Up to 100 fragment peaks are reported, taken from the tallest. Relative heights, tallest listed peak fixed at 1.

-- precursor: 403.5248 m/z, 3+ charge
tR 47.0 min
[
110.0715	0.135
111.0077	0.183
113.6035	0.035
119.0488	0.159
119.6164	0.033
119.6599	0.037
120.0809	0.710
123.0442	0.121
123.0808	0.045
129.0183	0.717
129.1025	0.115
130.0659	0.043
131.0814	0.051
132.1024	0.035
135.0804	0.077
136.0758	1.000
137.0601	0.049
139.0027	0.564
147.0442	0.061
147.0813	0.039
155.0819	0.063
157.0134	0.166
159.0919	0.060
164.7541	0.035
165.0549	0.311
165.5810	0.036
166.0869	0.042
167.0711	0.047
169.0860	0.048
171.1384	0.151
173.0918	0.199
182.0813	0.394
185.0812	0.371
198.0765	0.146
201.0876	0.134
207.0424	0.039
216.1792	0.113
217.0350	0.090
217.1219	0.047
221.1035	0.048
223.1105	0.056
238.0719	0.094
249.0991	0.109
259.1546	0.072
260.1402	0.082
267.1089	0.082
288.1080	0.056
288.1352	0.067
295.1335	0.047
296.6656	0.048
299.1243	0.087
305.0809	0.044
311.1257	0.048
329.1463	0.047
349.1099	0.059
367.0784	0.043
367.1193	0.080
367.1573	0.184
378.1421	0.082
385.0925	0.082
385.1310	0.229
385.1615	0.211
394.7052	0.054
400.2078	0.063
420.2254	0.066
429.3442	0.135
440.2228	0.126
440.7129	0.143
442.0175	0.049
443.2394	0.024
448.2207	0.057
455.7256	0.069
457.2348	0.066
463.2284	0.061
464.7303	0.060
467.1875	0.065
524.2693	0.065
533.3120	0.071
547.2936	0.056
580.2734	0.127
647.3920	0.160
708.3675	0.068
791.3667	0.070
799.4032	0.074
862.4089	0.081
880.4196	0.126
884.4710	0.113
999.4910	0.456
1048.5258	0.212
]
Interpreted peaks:
- 182.08: y1+
- 329.15: y2+
- 440.22: y7++
- 201.09: b2+
- 467.19: b4+
- 580.27: b5+
- 708.37: b6+
- 880.42: b8+
- 440.71: b8++
- 862.41: b8-H2O+
- 173.09: a2+
- 448.22: int(KGDF)
- 110.07: Imm-H
- 120.08: Imm-F
- 136.08: Imm-Y
Top hit: AEEHLKGDFY (99%)
Mods: none; Formula: C55H77N13O18; Bonds covered: 7 of 9; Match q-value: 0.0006; From protein: Protein SON (SON, P18583); Protein positions: 1515-1524; Organism: Homo sapiens; Order not shown by the fragments: A1-E2, G7-D8

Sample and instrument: The sample analysed here came from Homo sapiens. Conditions of this sample: material: primary tumor tissue (colon); clinical group: colorectal signet ring cell carcinoma; extract: HLA class I peptides (W6/32 immunoprecipitation). Digestion protocol: none (no protease). Instrument for these spectra: Orbitrap Ascend.